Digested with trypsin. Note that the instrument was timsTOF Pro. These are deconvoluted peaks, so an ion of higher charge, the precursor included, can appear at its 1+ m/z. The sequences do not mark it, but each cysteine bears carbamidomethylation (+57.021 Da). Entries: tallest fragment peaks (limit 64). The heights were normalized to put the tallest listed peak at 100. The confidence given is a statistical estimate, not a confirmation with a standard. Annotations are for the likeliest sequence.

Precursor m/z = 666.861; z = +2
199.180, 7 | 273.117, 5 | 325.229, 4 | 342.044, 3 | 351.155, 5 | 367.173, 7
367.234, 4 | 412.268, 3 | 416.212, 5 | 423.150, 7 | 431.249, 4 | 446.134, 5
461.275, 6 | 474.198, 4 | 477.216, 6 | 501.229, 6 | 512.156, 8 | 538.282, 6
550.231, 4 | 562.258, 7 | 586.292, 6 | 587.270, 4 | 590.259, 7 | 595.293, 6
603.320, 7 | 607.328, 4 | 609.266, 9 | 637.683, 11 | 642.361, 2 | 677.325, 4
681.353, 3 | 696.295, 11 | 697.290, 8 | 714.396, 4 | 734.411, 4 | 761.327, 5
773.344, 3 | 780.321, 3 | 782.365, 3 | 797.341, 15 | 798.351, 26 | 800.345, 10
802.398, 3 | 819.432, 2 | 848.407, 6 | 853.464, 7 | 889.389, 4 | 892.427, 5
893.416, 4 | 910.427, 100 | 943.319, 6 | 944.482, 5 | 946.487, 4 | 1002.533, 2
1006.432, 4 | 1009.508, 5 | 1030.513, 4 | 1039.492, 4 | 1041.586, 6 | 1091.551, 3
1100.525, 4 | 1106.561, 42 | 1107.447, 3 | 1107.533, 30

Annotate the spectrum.
199.180 a2
416.212 int(ITSN)
477.216 y4-18
609.266 y5
696.295 y6
780.321 y7-17
797.341 y7
892.427 y8-18
893.416 y8-17
910.427 y8
1009.508 y9
1106.561 y10

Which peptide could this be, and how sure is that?
LIPVITSNCTSK
Reliability: confident

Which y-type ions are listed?
y5, y6, y7, y8, y9 and y10.

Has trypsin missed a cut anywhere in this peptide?
Missed sites: 0.

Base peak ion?
m/z 910.427 is assigned as y8, that is, the last 8 residues (ITSNCTSK), charge 1+.

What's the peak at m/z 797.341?
The peak at m/z 797.341 is assigned to y7, which represents the last 7 residues (TSNCTSK), charge 1+.